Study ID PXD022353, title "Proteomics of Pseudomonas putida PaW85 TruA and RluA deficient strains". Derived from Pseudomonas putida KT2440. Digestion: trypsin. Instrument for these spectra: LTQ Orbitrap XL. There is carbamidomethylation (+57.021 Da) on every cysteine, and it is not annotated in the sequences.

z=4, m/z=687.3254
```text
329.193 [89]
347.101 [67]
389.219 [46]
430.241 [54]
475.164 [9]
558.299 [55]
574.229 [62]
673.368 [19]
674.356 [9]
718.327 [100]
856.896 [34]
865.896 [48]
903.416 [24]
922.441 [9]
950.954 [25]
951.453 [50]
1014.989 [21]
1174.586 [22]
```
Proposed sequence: GQDNTHGNSVSHRVPGSIGQCQTPGR (prob. 0.90)
Mods: only the fixed ones
Formula: C109H176N42O40S
Theoretical neutral mass: 2745.2750 Da
Precursor mass error: -0.9 ppm
Matched intensity: 68%
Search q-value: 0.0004
Protein's organism: Pseudomonas putida
Measured neutral mass: 2745.272 Da
Residues the ladder does not order: G1-S17, P24-R26
Marked peaks:
329.193 y3
430.241 y4
558.299 y5
718.327 y6
903.416 y8
865.896 b17^2+
922.441 b18^2+
950.954 b19^2+
1014.989 b20^2+
856.896 b17-H2O^2+
951.453 b19^2+ 13C